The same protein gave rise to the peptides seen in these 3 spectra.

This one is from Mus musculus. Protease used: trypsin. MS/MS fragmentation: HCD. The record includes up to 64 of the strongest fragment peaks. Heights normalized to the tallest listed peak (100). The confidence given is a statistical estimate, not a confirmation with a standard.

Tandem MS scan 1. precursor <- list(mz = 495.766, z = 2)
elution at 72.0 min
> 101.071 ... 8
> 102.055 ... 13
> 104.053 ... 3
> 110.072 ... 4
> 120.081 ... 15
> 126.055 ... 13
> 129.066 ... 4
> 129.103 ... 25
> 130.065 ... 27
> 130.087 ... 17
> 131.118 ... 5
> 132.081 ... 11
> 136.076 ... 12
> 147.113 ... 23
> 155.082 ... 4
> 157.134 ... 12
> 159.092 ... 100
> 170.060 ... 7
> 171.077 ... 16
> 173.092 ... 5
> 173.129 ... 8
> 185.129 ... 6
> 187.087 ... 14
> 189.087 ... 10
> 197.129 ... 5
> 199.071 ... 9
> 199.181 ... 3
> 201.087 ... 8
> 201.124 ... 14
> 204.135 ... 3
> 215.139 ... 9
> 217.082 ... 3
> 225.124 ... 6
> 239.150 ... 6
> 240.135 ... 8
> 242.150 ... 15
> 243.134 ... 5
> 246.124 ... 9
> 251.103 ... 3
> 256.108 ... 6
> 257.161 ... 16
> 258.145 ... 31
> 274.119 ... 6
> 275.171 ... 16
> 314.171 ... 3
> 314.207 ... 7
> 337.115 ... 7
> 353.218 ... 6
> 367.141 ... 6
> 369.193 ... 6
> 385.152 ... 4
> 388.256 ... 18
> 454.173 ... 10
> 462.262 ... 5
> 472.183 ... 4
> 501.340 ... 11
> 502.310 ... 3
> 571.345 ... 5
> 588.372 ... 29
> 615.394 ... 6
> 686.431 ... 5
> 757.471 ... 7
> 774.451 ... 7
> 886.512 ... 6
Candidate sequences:
1. ESWSLLQK: very strong, 99%
Explained peaks:
> 101.071 ... 8 <Imm-Q>
> 102.055 ... 13 <a1>
> 104.053 ... 3 <?>
> 110.072 ... 4 <?>
> 120.081 ... 15 <?>
> 126.055 ... 13 <?>
> 129.066 ... 4 <?>
> 129.103 ... 25 <y1-H2O>
> 130.065 ... 27 <?>
> 130.087 ... 17 <y1-NH3>
> 131.118 ... 5 <?>
> 132.081 ... 11 <?>
> 136.076 ... 12 <?>
> 147.113 ... 23 <y1>
> 155.082 ... 4 <?>
> 157.134 ... 12 <?>
> 159.092 ... 100 <Imm-W>
> 170.060 ... 7 <?>
> 171.077 ... 16 <?>
> 173.092 ... 5 <?>
> 173.129 ... 8 <SL-CO internal>
> 185.129 ... 6 <?>
> 187.087 ... 14 <?>
> 189.087 ... 10 <a2>
> 197.129 ... 5 <?>
> 199.071 ... 9 <b2-H2O>
> 199.181 ... 3 <?>
> 201.087 ... 8 <?>
> 201.124 ... 14 <SL internal>
> 204.135 ... 3 <?>
> 215.139 ... 9 <?>
> 217.082 ... 3 <b2>
> 225.124 ... 6 <?>
> 239.150 ... 6 <?>
> 240.135 ... 8 <?>
> 242.150 ... 15 <LQ internal>
> 243.134 ... 5 <?>
> 246.124 ... 9 <SW-CO internal>
> 251.103 ... 3 <?>
> 256.108 ... 6 <SW-H2O internal>
> 257.161 ... 16 <y2-H2O>
> 258.145 ... 31 <y2-NH3>
> 274.119 ... 6 <SW internal>
> 275.171 ... 16 <y2>
> 314.171 ... 3 <?>
> 314.207 ... 7 <SLL internal>
> 337.115 ... 7 <?>
> 353.218 ... 6 <?>
> 367.141 ... 6 <?>
> 369.193 ... 6 <?>
> 385.152 ... 4 <b3-H2O>
> 388.256 ... 18 <y3>
> 454.173 ... 10 <?>
> 462.262 ... 5 <?>
> 472.183 ... 4 <b4-H2O>
> 501.340 ... 11 <y4>
> 502.310 ... 3 <?>
> 571.345 ... 5 <y5-NH3>
> 588.372 ... 29 <y5>
> 615.394 ... 6 <?>
> 686.431 ... 5 <?>
> 757.471 ... 7 <?>
> 774.451 ... 7 <y6>
> 886.512 ... 6 <?>

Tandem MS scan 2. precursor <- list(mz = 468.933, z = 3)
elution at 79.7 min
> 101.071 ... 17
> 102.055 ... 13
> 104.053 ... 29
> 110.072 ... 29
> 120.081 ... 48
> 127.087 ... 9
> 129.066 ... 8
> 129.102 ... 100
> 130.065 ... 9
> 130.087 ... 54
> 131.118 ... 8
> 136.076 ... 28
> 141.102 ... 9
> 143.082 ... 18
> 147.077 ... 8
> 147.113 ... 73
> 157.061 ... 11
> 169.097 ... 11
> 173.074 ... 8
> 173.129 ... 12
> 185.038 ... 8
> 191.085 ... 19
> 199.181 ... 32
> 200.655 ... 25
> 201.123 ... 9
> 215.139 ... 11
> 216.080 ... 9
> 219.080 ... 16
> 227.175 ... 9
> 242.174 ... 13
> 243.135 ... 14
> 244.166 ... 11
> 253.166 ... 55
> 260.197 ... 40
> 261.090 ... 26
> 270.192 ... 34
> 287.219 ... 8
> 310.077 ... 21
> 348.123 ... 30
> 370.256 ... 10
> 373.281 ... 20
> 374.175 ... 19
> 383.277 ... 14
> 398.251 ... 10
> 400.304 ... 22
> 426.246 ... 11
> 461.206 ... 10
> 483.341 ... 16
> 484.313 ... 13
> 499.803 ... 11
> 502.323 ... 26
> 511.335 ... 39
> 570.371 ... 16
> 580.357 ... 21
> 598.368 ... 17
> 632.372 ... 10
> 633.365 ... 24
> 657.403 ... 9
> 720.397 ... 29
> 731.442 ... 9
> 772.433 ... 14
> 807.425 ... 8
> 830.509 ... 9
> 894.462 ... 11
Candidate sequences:
1. IRLQSSSMELLK: very strong, 99%
Explained peaks:
> 101.071 ... 17 <Imm-Q>
> 102.055 ... 13 <Imm-E>
> 104.053 ... 29 <Imm-M>
> 110.072 ... 29 <?>
> 120.081 ... 48 <?>
> 127.087 ... 9 <b2-NH3++>
> 129.066 ... 8 <?>
> 129.102 ... 100 <y1-H2O>
> 130.065 ... 9 <?>
> 130.087 ... 54 <y1-NH3>
> 131.118 ... 8 <?>
> 136.076 ... 28 <?>
> 141.102 ... 9 <?>
> 143.082 ... 18 <?>
> 147.077 ... 8 <?>
> 147.113 ... 73 <y1>
> 157.061 ... 11 <?>
> 169.097 ... 11 <?>
> 173.074 ... 8 <?>
> 173.129 ... 12 <?>
> 185.038 ... 8 <?>
> 191.085 ... 19 <SM-CO internal>
> 199.181 ... 32 <LL-CO internal>
> 200.655 ... 25 <?>
> 201.123 ... 9 <?>
> 215.139 ... 11 <EL-CO internal>
> 216.080 ... 9 <?>
> 219.080 ... 16 <SM internal>
> 227.175 ... 9 <LL internal>
> 242.174 ... 13 <?>
> 243.135 ... 14 <EL internal>
> 244.166 ... 11 <?>
> 253.166 ... 55 <b2-NH3>
> 260.197 ... 40 <y2>
> 261.090 ... 26 <ME internal>
> 270.192 ... 34 <b2>
> 287.219 ... 8 <?>
> 310.077 ... 21 <?>
> 348.123 ... 30 <SME internal>
> 370.256 ... 10 <?>
> 373.281 ... 20 <y3>
> 374.175 ... 19 <MEL internal>
> 383.277 ... 14 <b3>
> 398.251 ... 10 <RLQ internal>
> 400.304 ... 22 <?>
> 426.246 ... 11 <?>
> 461.206 ... 10 <SMEL internal>
> 483.341 ... 16 <a4>
> 484.313 ... 13 <y4-H2O>
> 499.803 ... 11 <?>
> 502.323 ... 26 <y4>
> 511.335 ... 39 <b4>
> 570.371 ... 16 <a5>
> 580.357 ... 21 <b5-H2O>
> 598.368 ... 17 <b5>
> 632.372 ... 10 <?>
> 633.365 ... 24 <y5>
> 657.403 ... 9 <?>
> 720.397 ... 29 <y6>
> 731.442 ... 9 <?>
> 772.433 ... 14 <b7>
> 807.425 ... 8 <y7>
> 830.509 ... 9 <?>
> 894.462 ... 11 <y8>

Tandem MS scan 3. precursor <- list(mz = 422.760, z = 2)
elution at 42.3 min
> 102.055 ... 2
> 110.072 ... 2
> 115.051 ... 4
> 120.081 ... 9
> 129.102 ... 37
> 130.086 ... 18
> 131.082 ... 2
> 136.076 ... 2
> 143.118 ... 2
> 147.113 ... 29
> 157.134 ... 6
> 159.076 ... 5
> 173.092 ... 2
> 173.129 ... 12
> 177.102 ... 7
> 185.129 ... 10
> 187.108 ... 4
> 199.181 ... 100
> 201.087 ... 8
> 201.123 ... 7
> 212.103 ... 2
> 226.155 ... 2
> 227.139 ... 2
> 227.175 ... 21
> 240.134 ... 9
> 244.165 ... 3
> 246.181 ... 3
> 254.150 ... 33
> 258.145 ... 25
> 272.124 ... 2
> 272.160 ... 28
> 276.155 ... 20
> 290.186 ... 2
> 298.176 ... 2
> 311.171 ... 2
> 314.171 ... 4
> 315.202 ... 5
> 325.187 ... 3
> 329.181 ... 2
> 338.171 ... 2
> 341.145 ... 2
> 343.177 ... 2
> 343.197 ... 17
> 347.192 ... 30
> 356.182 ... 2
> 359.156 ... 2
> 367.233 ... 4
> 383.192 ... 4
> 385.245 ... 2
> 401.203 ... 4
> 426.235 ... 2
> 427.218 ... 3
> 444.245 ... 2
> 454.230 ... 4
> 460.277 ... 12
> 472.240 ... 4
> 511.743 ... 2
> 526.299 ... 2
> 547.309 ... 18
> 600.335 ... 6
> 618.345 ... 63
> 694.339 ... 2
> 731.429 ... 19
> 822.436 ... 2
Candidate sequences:
1. LLASLAEK: very strong, 99%
Explained peaks:
> 102.055 ... 2 <Imm-E>
> 110.072 ... 2 <?>
> 115.051 ... 4 <?>
> 120.081 ... 9 <?>
> 129.102 ... 37 <y1-H2O>
> 130.086 ... 18 <y1-NH3>
> 131.082 ... 2 <AS-CO internal>
> 136.076 ... 2 <?>
> 143.118 ... 2 <?>
> 147.113 ... 29 <y1>
> 157.134 ... 6 <LA-CO internal>
> 159.076 ... 5 <AS internal>
> 173.092 ... 2 <AE-CO internal>
> 173.129 ... 12 <SL-CO internal>
> 177.102 ... 7 <?>
> 185.129 ... 10 <LA internal>
> 187.108 ... 4 <?>
> 199.181 ... 100 <a2>
> 201.087 ... 8 <AE internal>
> 201.123 ... 7 <SL internal>
> 212.103 ... 2 <?>
> 226.155 ... 2 <?>
> 227.139 ... 2 <?>
> 227.175 ... 21 <b2>
> 240.134 ... 9 <?>
> 244.165 ... 3 <?>
> 246.181 ... 3 <?>
> 254.150 ... 33 <LAS-H2O internal>
> 258.145 ... 25 <y2-H2O>
> 272.124 ... 2 <?>
> 272.160 ... 28 <LAS internal>
> 276.155 ... 20 <y2>
> 290.186 ... 2 <?>
> 298.176 ... 2 <?>
> 311.171 ... 2 <?>
> 314.171 ... 4 <LAE internal>
> 315.202 ... 5 <?>
> 325.187 ... 3 <?>
> 329.181 ... 2 <y3-H2O>
> 338.171 ... 2 <?>
> 341.145 ... 2 <?>
> 343.177 ... 2 <?>
> 343.197 ... 17 <ASLA internal>
> 347.192 ... 30 <y3>
> 356.182 ... 2 <?>
> 359.156 ... 2 <?>
> 367.233 ... 4 <b4-H2O>
> 383.192 ... 4 <?>
> 385.245 ... 2 <b4>
> 401.203 ... 4 <SLAE internal>
> 426.235 ... 2 <?>
> 427.218 ... 3 <?>
> 444.245 ... 2 <?>
> 454.230 ... 4 <?>
> 460.277 ... 12 <y4>
> 472.240 ... 4 <?>
> 511.743 ... 2 <?>
> 526.299 ... 2 <?>
> 547.309 ... 18 <y5>
> 600.335 ... 6 <y6-H2O>
> 618.345 ... 63 <y6>
> 694.339 ... 2 <?>
> 731.429 ... 19 <y7>
> 822.436 ... 2 <?>

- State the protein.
  E3 ubiquitin-protein ligase TRIM31 (Trim31, Q8R0K2).

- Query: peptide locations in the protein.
  LLASLAEK (69-76), IRLQSSSMELLK (236-247), ESWSLLQK (317-324).

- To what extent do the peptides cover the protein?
  Covered: 28 of 507 residues = 6%.